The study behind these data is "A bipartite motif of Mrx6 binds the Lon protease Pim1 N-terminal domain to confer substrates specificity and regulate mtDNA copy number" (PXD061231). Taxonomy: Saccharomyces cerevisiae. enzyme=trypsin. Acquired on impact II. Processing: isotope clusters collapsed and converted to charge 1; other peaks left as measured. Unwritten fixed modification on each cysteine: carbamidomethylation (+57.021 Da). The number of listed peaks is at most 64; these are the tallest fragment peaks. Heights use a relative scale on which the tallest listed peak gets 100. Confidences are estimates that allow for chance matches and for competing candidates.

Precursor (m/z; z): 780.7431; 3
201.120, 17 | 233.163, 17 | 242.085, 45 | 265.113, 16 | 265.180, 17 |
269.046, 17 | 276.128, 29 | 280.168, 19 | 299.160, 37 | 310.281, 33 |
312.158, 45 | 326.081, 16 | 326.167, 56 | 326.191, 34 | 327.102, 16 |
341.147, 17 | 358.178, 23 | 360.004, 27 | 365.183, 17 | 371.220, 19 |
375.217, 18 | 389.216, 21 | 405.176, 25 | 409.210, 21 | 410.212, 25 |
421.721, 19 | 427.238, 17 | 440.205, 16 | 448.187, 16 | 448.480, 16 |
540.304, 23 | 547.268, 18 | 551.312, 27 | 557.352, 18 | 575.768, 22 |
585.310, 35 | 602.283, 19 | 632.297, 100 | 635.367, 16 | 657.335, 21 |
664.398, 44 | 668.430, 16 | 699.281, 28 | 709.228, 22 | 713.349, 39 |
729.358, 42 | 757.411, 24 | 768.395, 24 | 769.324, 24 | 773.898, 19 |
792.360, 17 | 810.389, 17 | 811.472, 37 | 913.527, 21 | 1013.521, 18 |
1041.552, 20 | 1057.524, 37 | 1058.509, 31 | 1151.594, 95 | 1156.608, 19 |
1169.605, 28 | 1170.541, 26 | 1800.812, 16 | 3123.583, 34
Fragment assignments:
| m/z | ion |
|---|---|
| 551.312 | y(4) |
| 664.398 | y(5) |
| 811.472 | y(6) |
| 1041.552 | y(8) |
| 1169.605 | y(9) |
| 585.310 | y(9)^2 |
| 276.128 | b(2) |
| 405.176 | b(3) |
| 632.297 | b(5) |
| 729.358 | b(6) |
| 1058.509 | b(9) |
| 1151.594 | y(9)-H2O |
| 326.167 | int PLD |
| 389.216 | int FIQ |
What it could be:
1) FQEINPLDTIQETFIQYLK (prob. 99%)
Modified residues: none; Chemical formula: C109H166N24O33; Backbone bonds with an ion: 10 of 18; Source protein: Protein SOV1, mitochondrial (SOV1, Q04748); Neutral mass: 2339.207 Da